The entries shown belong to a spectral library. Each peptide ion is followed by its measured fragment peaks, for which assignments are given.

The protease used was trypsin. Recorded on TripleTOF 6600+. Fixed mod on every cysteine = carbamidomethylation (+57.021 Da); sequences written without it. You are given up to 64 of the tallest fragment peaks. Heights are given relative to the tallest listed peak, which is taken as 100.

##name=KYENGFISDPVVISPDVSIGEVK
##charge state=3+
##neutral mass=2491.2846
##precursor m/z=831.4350
129.101 <15> [y1-H2O]
145.095 <6>
147.112 <6> [y1]
169.130 <12>
173.093 <3>
213.164 <21>
228.135 <6>
246.185 <6> [y2]
265.113 <6>
286.181 <9>
300.189 <6> [int VIS]
312.152 <6>
316.154 <6>
369.109 <6>
383.234 <6>
411.223 <12> [int DPVV]
432.241 <12> [y4]
472.764 <7>
486.296 <6>
506.248 <6>
515.785 <6>
535.229 <6>
576.263 <27> [b10 2+]
625.805 <9> [b11 2+]
632.365 <21> [y6]
675.844 <30>
680.360 <9>
731.435 <18> [y7]
732.373 <9>
739.347 <6> [b6]
740.352 <12>
797.400 <9>
846.463 <12> [y8]
852.425 <12> [b7]
925.470 <9>
939.481 <15>
943.505 <100> [y9]
943.517 <28>
959.472 <9>
969.832 <9>
1030.546 <51> [y10]
1037.470 <9> [b9-NH3]
1054.480 <36> [b9]
1109.525 <9>
1143.617 <30> [y11]
1152.534 <15>
1232.600 <6> [b11-H2O]
1242.676 <12> [y12]
1243.698 <12>
1250.608 <48> [b11]
1252.640 <15>
1305.681 <9>
1314.688 <6>
1331.653 <6> [b12-H2O]
1332.674 <9>
1349.679 <50> [b12]
1360.723 <6>
1419.695 <6>
1434.768 <6> [a13]
1439.829 <6>
1462.747 <6> [b13]
1463.757 <7> [b13 13C]
2492.296 <15> [precursor]
2793.409 <12>
//
Confidence: confident, 99%

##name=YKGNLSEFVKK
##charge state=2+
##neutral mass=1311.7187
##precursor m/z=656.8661
129.102 <10> [y1-H2O]
147.112 <3> [y1]
275.137 <2> [b2-NH3]
275.215 <2>
292.118 <1>
292.169 <8> [b2]
356.064 <2>
441.247 <3>
448.781 <2>
478.002 <2>
511.291 <2> [y9 2+]
518.759 <2>
525.758 <6>
626.336 <2>
647.881 <2>
648.334 <3>
674.328 <2>
737.415 <6> [y6]
850.486 <2>
899.448 <3>
939.470 <2> [b8]
1021.571 <25> [y9]
1036.511 <2>
1038.520 <4> [b9]
1039.542 <3>
1149.673 <2> [y10]
1166.619 <5> [b10]
1166.696 <1>
1208.631 <2>
1312.724 <100> [precursor]
//
Confidence: confident, 99%

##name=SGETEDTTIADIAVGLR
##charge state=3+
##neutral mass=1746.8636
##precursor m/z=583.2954
102.052 <5>
115.089 <3>
145.059 <14> [b2]
175.114 <6>
185.129 <6> [int IA]
187.069 <8>
229.117 <8> [int DI]
274.104 <8> [b3]
288.198 <5> [y2]
300.162 <8>
345.221 <43> [y3]
357.148 <5>
371.184 <5>
375.157 <7> [b4]
444.292 <54> [y4]
447.166 <5>
458.696 <8>
486.184 <9> [b5-H2O]
502.241 <5>
504.196 <8> [b5]
515.332 <87> [y5]
573.212 <5>
601.220 <5> [b6-H2O]
619.221 <11> [b6]
628.412 <32> [y6]
642.341 <5>
654.365 <5>
707.401 <5>
743.443 <60> [y7]
785.292 <29>
803.308 <42> [b8-H2O]
804.294 <8>
814.476 <100> [y8]
821.317 <26> [b8]
898.395 <5>
916.391 <23> [b9-H2O]
927.554 <12> [y9]
934.395 <9> [b9]
935.420 <5>
969.407 <3>
987.427 <3> [b10-H2O]
1005.439 <6> [b10]
1028.617 <3> [y10]
1084.423 <3>
1102.482 <8>
1120.474 <36> [b11]
1120.578 <2>
1122.449 <3>
1189.504 <3>
1215.553 <3> [b12-H2O]
1233.508 <3>
1286.583 <5> [b13-H2O]
1304.591 <3> [b13]
1304.657 <2>
1350.675 <1>
1373.708 <1> [y13]
1390.653 <1>
1423.699 <1>
1440.816 <1>
1461.682 <1>
//
Confidence: confident, 99%

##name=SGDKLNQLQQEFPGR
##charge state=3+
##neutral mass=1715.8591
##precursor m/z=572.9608
129.105 <23>
140.083 <7>
154.118 <7>
159.062 <8>
159.091 <8>
175.116 <23> [y1]
189.089 <7>
191.119 <7>
195.110 <7>
217.142 <7>
242.147 <15>
316.670 <15>
329.194 <31> [y3]
367.201 <15>
372.186 <23> [b7 2+]
388.690 <15>
418.770 <15>
460.725 <15>
476.264 <54> [y4]
492.762 <31> [b9 2+]
493.271 <23>
564.324 <39>
605.300 <77> [y5]
608.267 <15>
614.362 <15>
616.338 <54>
654.662 <15>
665.356 <23> [y11 2+]
672.411 <15>
728.406 <15>
729.417 <23>
733.357 <100> [y6]
743.369 <54> [b7]
744.351 <15>
802.447 <15>
823.371 <8>
823.423 <8>
843.428 <15> [y7-H2O]
843.479 <8>
844.405 <23> [y7-NH3]
856.447 <23> [b8]
861.424 <54> [y7]
863.463 <23>
984.529 <31> [b9]
1139.634 <7>
1206.603 <7>
1221.540 <7>
1258.635 <7>
1388.726 <7>
//
Confidence: confident, 99%